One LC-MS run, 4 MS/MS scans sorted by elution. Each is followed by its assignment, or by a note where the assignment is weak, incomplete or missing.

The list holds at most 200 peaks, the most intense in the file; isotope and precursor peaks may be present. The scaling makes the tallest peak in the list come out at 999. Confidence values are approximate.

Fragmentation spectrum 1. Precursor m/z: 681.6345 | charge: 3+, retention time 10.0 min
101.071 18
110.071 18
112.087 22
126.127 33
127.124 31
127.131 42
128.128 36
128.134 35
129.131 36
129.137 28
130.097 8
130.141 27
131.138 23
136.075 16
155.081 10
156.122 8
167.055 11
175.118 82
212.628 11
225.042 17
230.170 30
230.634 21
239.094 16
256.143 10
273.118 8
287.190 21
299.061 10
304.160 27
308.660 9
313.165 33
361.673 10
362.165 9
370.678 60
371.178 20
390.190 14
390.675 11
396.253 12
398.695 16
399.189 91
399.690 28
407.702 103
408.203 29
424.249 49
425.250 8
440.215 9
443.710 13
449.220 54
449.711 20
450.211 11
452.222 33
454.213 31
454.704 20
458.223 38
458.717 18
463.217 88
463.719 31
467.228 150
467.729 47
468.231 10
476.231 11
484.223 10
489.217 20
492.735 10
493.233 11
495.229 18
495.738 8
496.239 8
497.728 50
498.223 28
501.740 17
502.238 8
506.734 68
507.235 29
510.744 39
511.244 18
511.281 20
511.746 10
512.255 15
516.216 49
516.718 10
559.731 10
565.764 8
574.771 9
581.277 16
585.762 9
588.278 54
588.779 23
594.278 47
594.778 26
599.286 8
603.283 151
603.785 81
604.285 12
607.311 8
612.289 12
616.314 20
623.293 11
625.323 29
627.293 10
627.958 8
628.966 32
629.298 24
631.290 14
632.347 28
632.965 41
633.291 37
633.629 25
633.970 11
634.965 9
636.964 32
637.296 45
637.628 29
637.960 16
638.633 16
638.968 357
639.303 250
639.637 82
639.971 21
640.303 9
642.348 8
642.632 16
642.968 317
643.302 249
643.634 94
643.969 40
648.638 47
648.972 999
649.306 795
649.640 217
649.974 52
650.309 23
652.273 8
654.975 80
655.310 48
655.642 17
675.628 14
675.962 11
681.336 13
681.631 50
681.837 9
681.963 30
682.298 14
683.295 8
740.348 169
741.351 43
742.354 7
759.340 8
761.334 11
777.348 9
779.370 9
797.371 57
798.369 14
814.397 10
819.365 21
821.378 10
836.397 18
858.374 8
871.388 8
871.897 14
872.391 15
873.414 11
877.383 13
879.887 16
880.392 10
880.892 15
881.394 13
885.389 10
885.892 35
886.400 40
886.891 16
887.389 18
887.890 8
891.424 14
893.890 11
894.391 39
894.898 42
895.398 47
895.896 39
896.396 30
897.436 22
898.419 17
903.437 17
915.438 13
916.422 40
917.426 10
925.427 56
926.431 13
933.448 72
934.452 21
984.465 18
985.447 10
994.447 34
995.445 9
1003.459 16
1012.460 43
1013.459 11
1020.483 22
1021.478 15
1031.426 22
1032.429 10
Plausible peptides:
* (tmt)-GHSNDGQSPGYSS(ph)RER	55%
* (tmt)-GHSNDGQSPGYS(ph)SRER	45%
The site of the modification is ambiguous.
Protein match: Coiled-coil domain-containing protein 50 isoform 1 (ccdc50a, A0AB13A9X1)
Marked peaks (first sequence):
101.071: imm(Q)
110.071: imm(H)
112.087: imm(R-NH3)
126.127: reporter ion
127.124: reporter ion
127.131: reporter ion
128.128: reporter ion
128.134: reporter ion
129.131: reporter ion
129.137: reporter ion
130.141: reporter ion
131.138: reporter ion
136.075: imm(Y)
155.081: internal-PG
175.118: y1
212.628: b2²⁺
230.170: tag ion
230.634: y3²⁺
256.143: b3²⁺
273.118: internal-GQS
287.190: b1
304.160: y2
308.660: y5-H3PO4²⁺
313.165: b4²⁺
361.673: b5-H2O²⁺
362.165: b5-NH3²⁺
370.678: b5²⁺
371.178: b5²⁺ 13C
390.675: b6-NH3²⁺
396.253: a2
399.189: b6²⁺
399.690: b6²⁺ 13C
424.249: b2
425.250: b2 13C
454.213: b7-H2O²⁺
454.704: b7-NH3²⁺
463.217: b7²⁺
463.719: b7²⁺ 13C
467.228: y8-H3PO4²⁺
467.729: y8-H3PO4²⁺ 13C
468.231: y8-H3PO4²⁺ 13C2
497.728: b8-H2O²⁺
498.223: b8-NH3²⁺
506.734: b8²⁺
507.235: b8²⁺ 13C
510.744: y9-H3PO4²⁺
511.244: y9-H3PO4²⁺ 13C
511.281: b3
511.746: y9-H3PO4²⁺ 13C2
516.216: y8²⁺
516.718: y8²⁺ 13C
559.731: y9²⁺
603.283: y11-H3PO4²⁺
603.785: y11-H3PO4²⁺ 13C
604.285: y11-H3PO4²⁺ 13C2
607.311: b4-H2O
616.314: y5-H3PO4
625.323: b4
648.972: precursor-H3PO4³⁺
649.306: precursor-H3PO4³⁺ 13C
649.640: precursor-H3PO4³⁺ 13C2
649.974: precursor-H3PO4³⁺ 13C3
652.273: y11²⁺
675.628: precursor-H2O³⁺
675.962: precursor-H2O³⁺ 13C
681.631: precursor³⁺
681.963: precursor³⁺ 13C
682.298: precursor³⁺ 13C2
740.348: b5
741.351: b5 13C
742.354: b5 13C2
761.334: y14-H3PO4²⁺
797.371: b6
798.369: b6 13C
821.378: b14-H3PO4²⁺
836.397: y7-H3PO4
885.892: b15-H3PO4²⁺
886.400: b15-H3PO4²⁺ 13C
897.436: a7
925.427: b7
926.431: b7 13C
933.448: y8-H3PO4
934.452: y8-H3PO4 13C
984.465: a8
994.447: b8-H2O
995.445: b8-H2O 13C
1012.460: b8
1013.459: b8 13C
1020.483: y9-H3PO4
1021.478: y9-H3PO4 13C
1031.426: y8
1032.429: y8 13C

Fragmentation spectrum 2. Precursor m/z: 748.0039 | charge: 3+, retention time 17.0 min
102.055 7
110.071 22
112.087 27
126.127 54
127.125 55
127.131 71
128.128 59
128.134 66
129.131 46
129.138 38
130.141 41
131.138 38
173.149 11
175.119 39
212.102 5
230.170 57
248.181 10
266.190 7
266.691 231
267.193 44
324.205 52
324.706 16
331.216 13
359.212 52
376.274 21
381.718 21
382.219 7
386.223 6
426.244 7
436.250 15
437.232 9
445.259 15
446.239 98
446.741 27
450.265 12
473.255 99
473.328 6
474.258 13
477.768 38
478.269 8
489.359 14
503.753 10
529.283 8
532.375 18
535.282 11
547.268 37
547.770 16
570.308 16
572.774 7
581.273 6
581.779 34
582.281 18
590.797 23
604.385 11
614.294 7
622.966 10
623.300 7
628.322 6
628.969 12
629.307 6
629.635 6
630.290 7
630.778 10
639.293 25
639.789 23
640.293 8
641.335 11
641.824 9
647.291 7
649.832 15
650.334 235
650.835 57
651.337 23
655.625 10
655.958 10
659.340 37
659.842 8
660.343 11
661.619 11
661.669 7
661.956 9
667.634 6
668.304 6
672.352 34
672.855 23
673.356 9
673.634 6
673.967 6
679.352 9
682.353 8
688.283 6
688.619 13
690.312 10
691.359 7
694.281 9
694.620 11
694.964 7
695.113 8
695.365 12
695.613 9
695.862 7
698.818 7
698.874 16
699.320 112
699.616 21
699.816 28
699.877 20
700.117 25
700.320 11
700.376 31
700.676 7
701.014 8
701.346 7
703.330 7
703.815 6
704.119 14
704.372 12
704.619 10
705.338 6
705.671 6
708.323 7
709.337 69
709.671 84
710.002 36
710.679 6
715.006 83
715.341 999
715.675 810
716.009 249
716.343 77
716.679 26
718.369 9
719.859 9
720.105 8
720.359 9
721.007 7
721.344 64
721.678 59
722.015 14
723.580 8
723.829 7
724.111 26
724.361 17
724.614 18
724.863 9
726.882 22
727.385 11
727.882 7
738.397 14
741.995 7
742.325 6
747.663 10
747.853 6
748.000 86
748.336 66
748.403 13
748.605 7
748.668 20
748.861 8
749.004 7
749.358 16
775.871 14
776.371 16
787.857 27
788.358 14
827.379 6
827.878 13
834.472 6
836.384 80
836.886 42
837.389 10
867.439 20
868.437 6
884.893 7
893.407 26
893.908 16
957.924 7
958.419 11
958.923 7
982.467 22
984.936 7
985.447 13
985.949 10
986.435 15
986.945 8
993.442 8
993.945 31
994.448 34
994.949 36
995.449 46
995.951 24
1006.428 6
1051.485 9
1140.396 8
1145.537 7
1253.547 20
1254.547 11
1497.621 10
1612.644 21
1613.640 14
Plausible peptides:
* (tmt)-ENPPAEDS(ph)SDEDDK(tmt)R	90%
* (tmt)-ENPPAEDSS(ph)DEDDK(tmt)R	5%
The site of the modification is ambiguous.
Mods: a TMT 6/10/11-plex tag on the N-terminus, phosphorylation on S8 and a TMT 6/10/11-plex tag on K14; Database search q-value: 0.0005; Protein match: Dolichyl-diphosphooligosaccharide--protein glycosyltransferase subunit STT3B (stt3b, E7EZE2); Order not fixed by the main ion series: P4-A5
Marked peaks (first sequence):
102.055: imm(E)
112.087: imm(R-NH3)
126.127: reporter ion
127.125: reporter ion
127.131: reporter ion
128.128: reporter ion
128.134: reporter ion
129.131: reporter ion
129.138: reporter ion
130.141: reporter ion
131.138: reporter ion
175.119: y1
212.102: internal-NP
230.170: tag ion
266.691: y2²⁺
267.193: y2²⁺ 13C
324.205: y3²⁺
324.706: y3²⁺ 13C
331.216: a1
359.212: b1
381.718: y4²⁺
382.219: y4²⁺ 13C
437.232: y5-H2O²⁺
445.259: a2
446.239: y5²⁺
446.741: y5²⁺ 13C
473.255: b2
474.258: b2 13C
503.753: y6²⁺
532.375: y2
547.268: y7²⁺
547.770: y7²⁺ 13C
570.308: b3
581.779: y8-H3PO4²⁺
582.281: y8-H3PO4²⁺ 13C
639.293: y9-H3PO4²⁺
639.789: y9-H3PO4²⁺ 13C
640.293: y9-H3PO4²⁺ 13C2
650.334: b4-NH3
651.337: b4-NH3 13C
688.283: y9²⁺
703.815: y10-H3PO4²⁺
715.341: precursor-H3PO4³⁺
715.675: precursor-H3PO4³⁺ 13C
716.009: precursor-H3PO4³⁺ 13C2
716.343: precursor-H3PO4³⁺ 13C3
738.397: b5
741.995: precursor-H2O³⁺
742.325: precursor-H2O³⁺ 13C
748.000: precursor³⁺
748.336: precursor³⁺ 13C
748.668: precursor³⁺ 13C2
749.004: precursor³⁺ 13C3
787.857: y12-H3PO4²⁺
788.358: y12-H3PO4²⁺ 13C
836.384: y13-H3PO4²⁺
836.886: y13-H3PO4²⁺ 13C
837.389: y13-H3PO4²⁺ 13C2
867.439: b6
868.437: b6 13C
893.407: y14-H3PO4²⁺
893.908: y14-H3PO4²⁺ 13C
982.467: b7
985.447: b14-H3PO4²⁺
985.949: b14-H3PO4²⁺ 13C
1051.485: b8-H3PO4
1253.547: b10-H3PO4
1254.547: b10-H3PO4 13C
1497.621: b12-H3PO4
1612.644: b13-H3PO4
1613.640: b13-H3PO4 13C

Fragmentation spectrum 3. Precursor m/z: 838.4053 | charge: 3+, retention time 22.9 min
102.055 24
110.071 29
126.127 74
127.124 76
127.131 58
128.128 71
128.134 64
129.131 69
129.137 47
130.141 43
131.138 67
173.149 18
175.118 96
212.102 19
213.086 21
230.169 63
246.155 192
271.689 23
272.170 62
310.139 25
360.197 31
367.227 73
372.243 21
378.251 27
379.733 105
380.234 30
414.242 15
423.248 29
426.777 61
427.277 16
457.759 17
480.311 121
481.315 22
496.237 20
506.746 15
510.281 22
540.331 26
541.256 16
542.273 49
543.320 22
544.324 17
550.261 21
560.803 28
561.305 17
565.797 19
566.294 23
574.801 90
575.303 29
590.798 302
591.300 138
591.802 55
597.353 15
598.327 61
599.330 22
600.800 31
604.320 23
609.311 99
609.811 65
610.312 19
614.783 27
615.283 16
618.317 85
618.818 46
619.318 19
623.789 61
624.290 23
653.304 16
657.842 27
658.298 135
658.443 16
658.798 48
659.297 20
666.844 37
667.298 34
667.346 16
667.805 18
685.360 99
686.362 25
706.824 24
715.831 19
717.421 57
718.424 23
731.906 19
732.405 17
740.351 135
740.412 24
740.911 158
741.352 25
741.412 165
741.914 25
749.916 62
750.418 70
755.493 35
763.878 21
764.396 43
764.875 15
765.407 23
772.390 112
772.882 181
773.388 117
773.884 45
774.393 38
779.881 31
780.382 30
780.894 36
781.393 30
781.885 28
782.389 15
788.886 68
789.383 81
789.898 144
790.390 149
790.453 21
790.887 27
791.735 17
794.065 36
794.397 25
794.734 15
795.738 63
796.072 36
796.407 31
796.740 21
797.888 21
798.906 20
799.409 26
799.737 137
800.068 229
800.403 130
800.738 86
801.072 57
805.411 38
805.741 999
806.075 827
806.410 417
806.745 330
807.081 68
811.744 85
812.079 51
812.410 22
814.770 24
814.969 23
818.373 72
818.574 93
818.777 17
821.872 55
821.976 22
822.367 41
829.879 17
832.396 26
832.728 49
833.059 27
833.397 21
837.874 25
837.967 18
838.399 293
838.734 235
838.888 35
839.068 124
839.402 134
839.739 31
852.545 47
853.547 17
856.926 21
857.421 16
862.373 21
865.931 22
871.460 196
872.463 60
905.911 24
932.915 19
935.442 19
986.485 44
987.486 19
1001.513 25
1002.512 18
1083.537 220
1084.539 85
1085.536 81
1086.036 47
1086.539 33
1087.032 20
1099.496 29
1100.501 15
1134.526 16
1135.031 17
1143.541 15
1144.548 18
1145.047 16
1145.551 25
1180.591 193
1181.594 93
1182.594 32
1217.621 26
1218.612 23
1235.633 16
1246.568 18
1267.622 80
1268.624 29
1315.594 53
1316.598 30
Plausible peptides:
* (tmt)-RRFS(ph)SSSESPPDVSPNVEAR	90%
* (tmt)-RRFSS(ph)SSESPPDVSPNVEAR	10%
The site of the modification is ambiguous.
Mods: a TMT 6/10/11-plex tag on the N-terminus and phosphorylation on S4; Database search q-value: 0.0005; Protein match: asparaginase (aspg, A0A8M9P006); Order not fixed by the main ion series: R1-R2, F3-E8, P15-E18
Marked peaks (first sequence):
102.055: imm(E)
126.127: reporter ion
127.124: reporter ion
127.131: reporter ion
128.128: reporter ion
128.134: reporter ion
129.131: reporter ion
129.137: reporter ion
130.141: reporter ion
131.138: reporter ion
175.118: y1
212.102: internal-PN
213.086: internal-PD
230.169: tag ion
246.155: y2
271.689: b2²⁺
310.139: internal-PPD
379.733: b4-H3PO4²⁺
380.234: b4-H3PO4²⁺ 13C
423.248: b5-H3PO4²⁺
496.237: internal-PPDVS
506.746: b6-H2O²⁺
510.281: b7-H3PO4²⁺
542.273: y10²⁺
550.261: b7-H2O²⁺
574.801: b8-H3PO4²⁺
575.303: b8-H3PO4²⁺ 13C
590.798: y11²⁺
591.300: y11²⁺ 13C
591.802: y11²⁺ 13C2
614.783: b8-H2O²⁺
615.283: b8-H2O²⁺ 13C
618.317: b9-H3PO4²⁺
618.818: b9-H3PO4²⁺ 13C
619.318: b9-H3PO4²⁺ 13C2
623.789: b8²⁺
624.290: b8²⁺ 13C
658.298: b9-H2O²⁺
658.798: b9-H2O²⁺ 13C
659.297: b9-H2O²⁺ 13C2
666.844: b10-H3PO4²⁺
667.346: b10-H3PO4²⁺ 13C
685.360: y6
686.362: y6 13C
706.824: b10-H2O²⁺
715.831: b10²⁺
772.390: y7
772.882: b12-H3PO4²⁺
773.388: b12-H3PO4²⁺ 13C
773.884: b12-H3PO4²⁺ 13C2
774.393: b12-H3PO4²⁺ 13C3
805.741: precursor-H3PO4³⁺
806.075: precursor-H3PO4³⁺ 13C
806.410: precursor-H3PO4³⁺ 13C2
806.745: precursor-H3PO4³⁺ 13C3
821.872: b12²⁺
822.367: b12²⁺ 13C
832.396: precursor-H2O³⁺
832.728: precursor-NH3³⁺
833.059: precursor-NH3³⁺ 13C
833.397: precursor-NH3³⁺ 13C2
838.399: precursor³⁺
838.734: precursor³⁺ 13C
839.068: precursor³⁺ 13C2
839.402: precursor³⁺ 13C3
865.931: b14-H3PO4²⁺
871.460: y8
872.463: y8 13C
905.911: b14-H2O²⁺
986.485: y9
987.486: y9 13C
1083.537: y10
1084.539: y10 13C
1085.536: y10 13C2
1086.539: y10 13C3
1134.526: b18²⁺
1135.031: b18²⁺ 13C
1180.591: y11
1181.594: y11 13C
1182.594: y11 13C2
1235.633: b9-H3PO4
1246.568: b8
1267.622: y12
1268.624: y12 13C
1315.594: b9-H2O
1316.598: b9-H2O 13C

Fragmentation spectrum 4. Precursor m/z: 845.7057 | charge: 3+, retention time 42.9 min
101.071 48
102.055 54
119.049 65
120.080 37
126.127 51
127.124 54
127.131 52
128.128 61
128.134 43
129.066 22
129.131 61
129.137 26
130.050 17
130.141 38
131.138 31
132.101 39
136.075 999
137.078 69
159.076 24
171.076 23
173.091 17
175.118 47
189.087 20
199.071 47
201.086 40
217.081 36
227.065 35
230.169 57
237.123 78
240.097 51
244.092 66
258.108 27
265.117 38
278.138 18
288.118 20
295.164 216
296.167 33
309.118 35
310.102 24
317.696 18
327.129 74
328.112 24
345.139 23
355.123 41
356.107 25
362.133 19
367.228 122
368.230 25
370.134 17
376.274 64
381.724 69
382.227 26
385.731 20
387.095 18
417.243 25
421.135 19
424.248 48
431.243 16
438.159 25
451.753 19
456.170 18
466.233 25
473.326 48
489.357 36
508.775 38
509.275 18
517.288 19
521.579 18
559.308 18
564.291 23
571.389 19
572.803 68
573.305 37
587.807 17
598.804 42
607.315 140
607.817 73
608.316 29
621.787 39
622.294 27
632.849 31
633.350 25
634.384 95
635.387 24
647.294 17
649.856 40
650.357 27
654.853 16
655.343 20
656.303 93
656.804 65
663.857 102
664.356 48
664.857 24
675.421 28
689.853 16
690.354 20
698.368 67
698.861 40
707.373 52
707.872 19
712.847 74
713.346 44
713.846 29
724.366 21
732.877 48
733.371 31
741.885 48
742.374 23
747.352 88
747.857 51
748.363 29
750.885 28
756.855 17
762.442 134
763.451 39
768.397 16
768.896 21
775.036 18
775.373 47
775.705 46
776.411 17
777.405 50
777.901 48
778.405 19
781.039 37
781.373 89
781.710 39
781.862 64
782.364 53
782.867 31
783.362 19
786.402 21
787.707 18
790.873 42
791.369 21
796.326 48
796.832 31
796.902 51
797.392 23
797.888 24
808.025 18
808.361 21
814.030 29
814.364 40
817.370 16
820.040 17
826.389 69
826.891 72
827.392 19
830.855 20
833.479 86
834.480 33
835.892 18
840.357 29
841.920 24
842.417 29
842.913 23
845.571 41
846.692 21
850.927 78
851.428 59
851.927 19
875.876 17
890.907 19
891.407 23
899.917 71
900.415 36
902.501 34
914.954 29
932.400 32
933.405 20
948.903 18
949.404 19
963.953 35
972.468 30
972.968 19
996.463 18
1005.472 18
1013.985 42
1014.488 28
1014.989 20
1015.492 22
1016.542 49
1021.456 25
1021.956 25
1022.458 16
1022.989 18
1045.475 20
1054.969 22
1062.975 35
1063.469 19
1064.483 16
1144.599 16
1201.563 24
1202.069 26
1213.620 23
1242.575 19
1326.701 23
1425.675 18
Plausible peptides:
* (tmt)-HGPLQAS(ph)NQS(ph)LSSAEQDTYL	95%
Mods: a TMT 6/10/11-plex tag on the N-terminus, phosphorylation on S7 and phosphorylation on S10; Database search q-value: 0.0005; Protein match: TBC1 domain family member 10A (tbc1d10ab, A0AC58GLA4); Order not fixed by the main ion series: P3-L4, S7-Q9, S10-E15, Q16-T18
Marked peaks:
101.071: imm(Q)
102.055: imm(E)
126.127: reporter ion
127.124: reporter ion
127.131: reporter ion
128.128: reporter ion
128.134: reporter ion
129.131: reporter ion
129.137: reporter ion
130.141: reporter ion
131.138: reporter ion
132.101: y1
136.075: imm(Y)
137.078: imm(Y) 13C
159.076: internal-SA
173.091: internal-AE-CO
189.087: internal-DT-CO
199.071: internal-DT-H2O
201.086: internal-AE
217.081: internal-DT
230.169: tag ion
237.123: internal-TY-CO
240.097: internal-EQ-H2O
244.092: internal-QD
258.108: internal-EQ
265.117: internal-TY
288.118: internal-SAE
295.164: y2
296.167: y2 13C
317.696: b4²⁺
327.129: internal-QDT-H2O
345.139: internal-QDT
367.228: b1
368.230: b1 13C
381.724: b5²⁺
382.227: b5²⁺ 13C
417.243: b6²⁺
424.248: b2
451.753: b7-H3PO4²⁺
508.775: b8-H3PO4²⁺
509.275: b8-H3PO4²⁺ 13C
572.803: b9-H3PO4²⁺
573.305: b9-H3PO4²⁺ 13C
621.787: b9²⁺
622.294: b9²⁺ 13C
634.384: b4
635.387: b4 13C
656.303: b10-H3PO4²⁺
656.804: b10-H3PO4²⁺ 13C
712.847: b11-H3PO4²⁺
713.346: b11-H3PO4²⁺ 13C
713.846: b11-H3PO4²⁺ 13C2
762.442: b5
763.451: b5 13C
833.479: b6
834.480: b6 13C
840.357: b13-NH3²⁺
875.876: b14-NH3²⁺
899.917: b15-H3PO4²⁺
900.415: b15-H3PO4²⁺ 13C
902.501: b7-H3PO4
948.903: b15²⁺
949.404: b15²⁺ 13C
963.953: b16-H3PO4²⁺
1016.542: b8-H3PO4
1021.456: b17-H3PO4²⁺
1021.956: b17-H3PO4²⁺ 13C
1022.458: b17-H3PO4²⁺ 13C2
1144.599: b9-H3PO4
1242.575: b9

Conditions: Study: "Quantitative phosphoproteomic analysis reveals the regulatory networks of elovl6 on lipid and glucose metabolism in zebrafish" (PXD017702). Sample origin: Danio rerio. Sample conditions: material: liver; extract: IMAC phosphopeptide enrichment; tmt mix: wild type and elovl6 knockout livers. Proteins were subjected to digestion with trypsin. The instrument was Q Exactive Plus, and the fragmentation method was HCD.